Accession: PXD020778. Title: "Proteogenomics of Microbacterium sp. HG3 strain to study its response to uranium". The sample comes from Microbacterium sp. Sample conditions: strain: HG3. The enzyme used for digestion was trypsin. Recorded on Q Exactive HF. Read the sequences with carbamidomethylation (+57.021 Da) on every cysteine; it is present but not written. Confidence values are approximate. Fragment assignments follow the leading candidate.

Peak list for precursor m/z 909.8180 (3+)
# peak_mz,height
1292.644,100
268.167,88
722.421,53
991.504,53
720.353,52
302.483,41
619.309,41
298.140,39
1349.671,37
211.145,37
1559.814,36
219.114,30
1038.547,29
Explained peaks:
y(7)+: 619.309
y(8)+: 720.353
y(11)+: 991.504
y(14)+: 1292.644
y(15)+: 1349.671
y(17)+: 1559.814
b(11)-NH3+: 1038.547
internal-LP: 211.145
internal-PLG: 268.167
Proposed peptide: MQGLGVIADAVLPLGPGFTAVTGETGAGK
Confidence in the match: toss-up
Observed mass: 2726.432 Da